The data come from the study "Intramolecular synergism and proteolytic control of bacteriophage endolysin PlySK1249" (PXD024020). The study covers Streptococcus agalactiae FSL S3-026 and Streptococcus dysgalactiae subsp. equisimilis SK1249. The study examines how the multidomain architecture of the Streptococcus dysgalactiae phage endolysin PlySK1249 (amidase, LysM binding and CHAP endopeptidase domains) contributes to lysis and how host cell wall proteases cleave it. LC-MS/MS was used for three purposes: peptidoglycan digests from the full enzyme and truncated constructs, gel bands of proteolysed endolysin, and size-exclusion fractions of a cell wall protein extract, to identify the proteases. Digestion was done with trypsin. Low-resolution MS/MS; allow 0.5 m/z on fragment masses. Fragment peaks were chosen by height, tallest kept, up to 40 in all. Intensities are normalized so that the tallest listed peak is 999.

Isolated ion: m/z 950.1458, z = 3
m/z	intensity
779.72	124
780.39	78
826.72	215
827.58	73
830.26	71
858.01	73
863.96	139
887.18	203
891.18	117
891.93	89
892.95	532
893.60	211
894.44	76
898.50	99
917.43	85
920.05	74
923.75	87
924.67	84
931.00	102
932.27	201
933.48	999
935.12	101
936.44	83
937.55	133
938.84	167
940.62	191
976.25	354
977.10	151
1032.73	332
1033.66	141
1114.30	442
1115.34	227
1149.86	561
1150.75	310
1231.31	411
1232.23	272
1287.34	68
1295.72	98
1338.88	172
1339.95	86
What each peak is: 826.72 [y15^2] | 891.18 [y16^2 +E] | 940.62 [y17^2 +V] | 976.25 [y18^2 +A] | 1032.73 [y19^2 +L] | 1114.30 [y20^2 +Y] | 1149.86 [y21^2 +A] | 1231.31 [y22^2 +Y] | 863.96 [y23^3 +Q] | 1338.88 [y24^2 +S] | 892.95 [y24^3] | 898.50 [b8] | 1287.34 [b24^2]
Candidates, best first:
- TASQYAYLAVEGHVLNADKINEGQEK, good
Mods: none; Error: +4.1 ppm; Bond coverage: 11 of 25; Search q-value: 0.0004; Observed mass: 2847.416 Da